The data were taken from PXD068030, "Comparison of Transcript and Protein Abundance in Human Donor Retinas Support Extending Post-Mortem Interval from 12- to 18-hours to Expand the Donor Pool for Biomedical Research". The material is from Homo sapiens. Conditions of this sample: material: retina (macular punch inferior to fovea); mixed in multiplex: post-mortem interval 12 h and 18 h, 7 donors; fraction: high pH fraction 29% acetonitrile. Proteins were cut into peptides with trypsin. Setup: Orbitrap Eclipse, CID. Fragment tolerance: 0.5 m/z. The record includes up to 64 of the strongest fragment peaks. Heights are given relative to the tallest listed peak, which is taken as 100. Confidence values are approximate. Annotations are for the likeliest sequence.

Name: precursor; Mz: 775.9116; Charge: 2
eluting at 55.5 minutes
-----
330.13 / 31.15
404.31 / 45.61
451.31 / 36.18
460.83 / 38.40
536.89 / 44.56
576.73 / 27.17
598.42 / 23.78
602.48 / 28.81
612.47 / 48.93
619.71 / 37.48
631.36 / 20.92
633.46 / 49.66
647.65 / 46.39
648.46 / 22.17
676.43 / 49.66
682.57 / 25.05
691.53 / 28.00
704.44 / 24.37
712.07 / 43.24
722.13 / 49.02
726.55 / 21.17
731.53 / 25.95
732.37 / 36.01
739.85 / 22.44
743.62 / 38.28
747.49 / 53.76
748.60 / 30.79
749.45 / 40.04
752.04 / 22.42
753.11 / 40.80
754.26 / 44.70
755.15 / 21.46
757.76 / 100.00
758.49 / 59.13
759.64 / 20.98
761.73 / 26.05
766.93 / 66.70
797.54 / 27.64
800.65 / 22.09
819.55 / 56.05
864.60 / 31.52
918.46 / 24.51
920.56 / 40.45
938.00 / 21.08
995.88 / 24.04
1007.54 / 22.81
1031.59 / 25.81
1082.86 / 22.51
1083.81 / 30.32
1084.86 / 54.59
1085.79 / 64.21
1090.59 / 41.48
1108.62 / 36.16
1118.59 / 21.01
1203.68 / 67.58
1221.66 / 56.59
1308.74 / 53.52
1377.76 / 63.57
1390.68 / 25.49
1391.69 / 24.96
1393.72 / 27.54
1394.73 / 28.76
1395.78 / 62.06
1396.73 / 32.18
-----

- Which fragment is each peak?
  330.13 y3 +SSH | 631.36 y6 +STI | 732.37 y7 +T | 918.46 y8 +W | 1031.59 y9 +I | 1118.59 y10 +S | 633.46 b3 +(tmtpro)-QSI | 819.55 b4 +W | 920.56 b5 +T | 1007.54 b6 +S | 1108.62 b7 +T | 1221.66 b8 +I | 1308.74 b9 +S | 1395.78 b10 +S | 1090.59 b7-H2O | 1203.68 b8-H2O | 1377.76 b10-H2O | 766.93 precursor-H2O++ | 1396.73 b10 isotope

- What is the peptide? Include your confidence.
  (tmtpro)-QSIWTSTISSH (confidence 99%)

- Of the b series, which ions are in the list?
  b3, b4, b5, b6, b7, b8, b9 and b10.